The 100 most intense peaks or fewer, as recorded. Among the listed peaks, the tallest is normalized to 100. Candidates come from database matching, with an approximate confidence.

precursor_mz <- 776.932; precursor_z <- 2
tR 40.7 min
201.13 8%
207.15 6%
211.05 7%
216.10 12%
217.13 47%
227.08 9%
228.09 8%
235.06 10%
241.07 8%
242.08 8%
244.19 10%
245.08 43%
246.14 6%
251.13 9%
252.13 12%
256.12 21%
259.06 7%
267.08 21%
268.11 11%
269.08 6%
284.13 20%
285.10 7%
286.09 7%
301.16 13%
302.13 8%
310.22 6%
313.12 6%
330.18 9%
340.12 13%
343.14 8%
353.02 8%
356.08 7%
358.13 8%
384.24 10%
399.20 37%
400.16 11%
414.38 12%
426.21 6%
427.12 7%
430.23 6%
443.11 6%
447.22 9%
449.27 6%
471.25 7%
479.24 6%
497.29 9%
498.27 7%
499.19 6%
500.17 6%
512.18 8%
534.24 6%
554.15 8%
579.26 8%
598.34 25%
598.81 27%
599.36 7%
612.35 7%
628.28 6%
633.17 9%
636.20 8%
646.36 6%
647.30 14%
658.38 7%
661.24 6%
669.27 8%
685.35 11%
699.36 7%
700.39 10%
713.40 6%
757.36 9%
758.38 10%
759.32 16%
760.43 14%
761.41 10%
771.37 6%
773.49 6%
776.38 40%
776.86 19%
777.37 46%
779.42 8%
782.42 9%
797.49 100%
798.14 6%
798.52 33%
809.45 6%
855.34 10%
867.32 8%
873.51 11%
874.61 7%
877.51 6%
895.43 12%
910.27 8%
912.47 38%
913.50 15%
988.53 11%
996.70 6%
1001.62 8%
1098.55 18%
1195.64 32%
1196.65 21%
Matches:
  IMLPWDPTGKIGPK (0.99)
Elemental formula: C73H117N17O18S
Calculated mass: 1551.8483 Da
Bond coverage: 10 of 13
From protein: Small ribosomal subunit protein uS3 (RPS3, P23396)
Organism: Homo sapiens
Measured neutral mass: 1551.849 Da
Order taken from the database: I1-M2, G9-K10, P13-K14
Fragment ions:
217.13: a2
227.08: b2-H2O or y2-NH3
244.19: y2
245.08: b2
284.13: y3-NH3
301.16: y3
330.18: a3
340.12: b3-H2O
358.13: b3
399.20: y8^2
414.38: y4
598.34: y11^2
599.36: y6
700.39: y7
779.42: y8-H2O
797.49: y8
895.43: y9-NH3
912.47: y9
913.50: y9 iso1
1098.55: y10
1195.64: y11
1196.65: y11 iso1

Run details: The material is from Homo sapiens. Sample conditions: strain: HEK293A; material: cells; genotype: co-transfected NTD-RRP1B and CTD-PP1g split TurboID; treatment: biotin labeling; time: 4 h biotin labeling; extract: streptavidin affinity purification, on-bead digestion. Digestion was done with trypsin. Acquisition: HCD on LTQ Orbitrap. Fragment tolerance: 0.5 m/z.